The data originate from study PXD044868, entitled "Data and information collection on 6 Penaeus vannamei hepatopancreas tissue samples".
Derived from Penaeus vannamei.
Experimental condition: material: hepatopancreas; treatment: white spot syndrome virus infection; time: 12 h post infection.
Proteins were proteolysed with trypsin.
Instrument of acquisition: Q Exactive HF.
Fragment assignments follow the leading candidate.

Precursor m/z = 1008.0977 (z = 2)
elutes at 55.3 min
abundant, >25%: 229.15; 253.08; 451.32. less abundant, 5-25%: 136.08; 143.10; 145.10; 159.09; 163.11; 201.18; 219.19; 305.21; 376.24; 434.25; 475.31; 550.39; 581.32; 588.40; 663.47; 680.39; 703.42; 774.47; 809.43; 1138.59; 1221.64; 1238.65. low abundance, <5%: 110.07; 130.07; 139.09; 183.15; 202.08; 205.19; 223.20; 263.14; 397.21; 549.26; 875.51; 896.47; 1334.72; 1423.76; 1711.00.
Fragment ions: 451.32 y1 +K(+304.21), 550.39 y2 +V, 663.47 y3 +I, 434.25 b1 +(+304.21)-E, 581.32 b2 +F, 680.39 b3 +V, 809.43 b4 +E, 896.47 b5 +S, 1138.59 b7 +LE, 1221.64 b8-H2O, 1334.72 b9-H2O
Best candidate: (+304.21)-EFVESLETIIVK(+304.21), near certain, 99%
PTMs: an iTRAQ 8-plex tag on the N-terminus and an iTRAQ 8-plex tag on K12
Molecular formula: C79[13C]14H155N19[15N]2O27
Theoretical neutral mass: 2014.1812 Da
Precursor mass error: -0.2 ppm
Explained intensity: 25%
Source protein: E3 ubiquitin-protein ligase RNF181 (C7M84_002266, A0A3R7LX16)
Location: 59-70